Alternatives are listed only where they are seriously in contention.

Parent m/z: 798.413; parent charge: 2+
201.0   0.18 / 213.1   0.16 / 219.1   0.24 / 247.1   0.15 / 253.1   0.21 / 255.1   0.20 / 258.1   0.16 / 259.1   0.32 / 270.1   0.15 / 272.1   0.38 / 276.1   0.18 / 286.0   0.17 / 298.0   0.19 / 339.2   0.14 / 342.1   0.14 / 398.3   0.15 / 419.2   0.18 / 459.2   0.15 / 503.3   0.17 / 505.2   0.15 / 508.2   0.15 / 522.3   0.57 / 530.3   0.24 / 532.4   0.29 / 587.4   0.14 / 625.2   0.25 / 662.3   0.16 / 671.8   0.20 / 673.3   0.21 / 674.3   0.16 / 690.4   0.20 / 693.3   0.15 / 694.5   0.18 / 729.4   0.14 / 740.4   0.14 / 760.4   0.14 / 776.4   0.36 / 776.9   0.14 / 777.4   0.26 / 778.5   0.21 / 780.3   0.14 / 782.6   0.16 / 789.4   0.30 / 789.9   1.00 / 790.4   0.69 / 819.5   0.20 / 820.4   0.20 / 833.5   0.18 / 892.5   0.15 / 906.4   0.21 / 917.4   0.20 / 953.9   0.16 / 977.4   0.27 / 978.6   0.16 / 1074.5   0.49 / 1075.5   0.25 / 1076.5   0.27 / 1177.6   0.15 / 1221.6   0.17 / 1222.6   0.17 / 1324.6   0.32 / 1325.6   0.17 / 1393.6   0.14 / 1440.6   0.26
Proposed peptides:
1. RDFTVASPAEFVTR: near certain
Mods: none | Chemical formula: C71H110N20O22 | Theoretical neutral mass: 1594.8104 Da | Intensity explained: 43% | Cleavages seen: 9 of 13 | Observed mass: 1594.811 Da
Annotation: 522.3 is y4+, 1074.5 is b10+, 272.1 is b2+, 259.1 is y2-NH3+, 1324.6 is y12+, 789.4 is prec-H2O++, 977.4 is y9+, 1076.5 is y10+, 1075.5 is b10+ iso1, 673.3 is b6-NH3+, 906.4 is y8+, 819.5 is y7+, 917.4 is a9+, 255.1 is b2-NH3+, 690.4 is b6+, 419.2 is b3+, 276.1 is y2+, 1325.6 is y12+ iso1, 1221.6 is b11+, 503.3 is b4-NH3+, 662.3 is a6+, 978.6 is y9+ iso1, 258.1 is y2-H2O+, 505.2 is y4-NH3+, 1177.6 is y11+, 760.4 is b7-NH3+

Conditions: The sample under study is from Homo sapiens. Recorded for this sample: strain: HEK293A; material: cells; genotype: co-transfected NTD-RRP1B and CTD-PP1g split TurboID; treatment: biotin labeling; time: 4 h biotin labeling; extract: streptavidin affinity purification, on-bead digestion. Proteins were cut into peptides with trypsin. Note that the data were acquired on LTQ Orbitrap with HCD fragmentation. MS2 resolution: low (0.5 m/z tolerance).